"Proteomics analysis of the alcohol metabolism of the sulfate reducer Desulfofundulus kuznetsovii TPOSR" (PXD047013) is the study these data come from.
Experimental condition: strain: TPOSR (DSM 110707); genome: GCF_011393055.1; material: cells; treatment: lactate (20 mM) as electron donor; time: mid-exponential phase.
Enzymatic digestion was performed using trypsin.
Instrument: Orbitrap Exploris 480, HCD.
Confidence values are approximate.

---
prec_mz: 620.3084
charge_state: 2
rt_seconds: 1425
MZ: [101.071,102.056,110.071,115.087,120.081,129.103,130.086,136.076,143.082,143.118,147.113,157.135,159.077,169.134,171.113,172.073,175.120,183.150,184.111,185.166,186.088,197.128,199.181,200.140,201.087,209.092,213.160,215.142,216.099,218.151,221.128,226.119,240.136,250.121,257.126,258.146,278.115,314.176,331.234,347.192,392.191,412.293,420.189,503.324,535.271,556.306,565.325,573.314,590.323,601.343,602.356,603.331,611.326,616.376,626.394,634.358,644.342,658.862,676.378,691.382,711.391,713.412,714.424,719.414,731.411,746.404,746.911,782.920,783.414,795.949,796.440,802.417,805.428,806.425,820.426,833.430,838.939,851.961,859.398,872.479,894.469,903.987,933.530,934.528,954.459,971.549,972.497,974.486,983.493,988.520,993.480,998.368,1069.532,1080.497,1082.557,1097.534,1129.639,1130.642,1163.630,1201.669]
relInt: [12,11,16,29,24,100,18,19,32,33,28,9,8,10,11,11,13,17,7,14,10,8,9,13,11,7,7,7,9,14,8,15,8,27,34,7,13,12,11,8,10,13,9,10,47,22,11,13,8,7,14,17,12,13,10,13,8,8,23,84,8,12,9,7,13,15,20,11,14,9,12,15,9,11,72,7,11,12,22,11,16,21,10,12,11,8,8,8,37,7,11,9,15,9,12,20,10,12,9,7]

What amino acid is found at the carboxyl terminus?
Lysine, i.e. K.

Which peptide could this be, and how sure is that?
AANYEGMTALAK (near certain, 99%)

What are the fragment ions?
147.113: y1, 218.151: y2, 331.234: y3, 503.324: y5, 634.358: y6, 691.382: y7, 820.426: y8, 983.493: y9, 1097.534: y10, 143.082: b2, 257.126: b3, 420.189: b4, 129.103: y1-H2O, 130.086: y1-NH3, 200.140: y2-H2O, 802.417: y8-H2O, 1080.497: y10-NH3, 115.087: a2, 392.191: a4, 102.056: immonium E, 136.076: immonium Y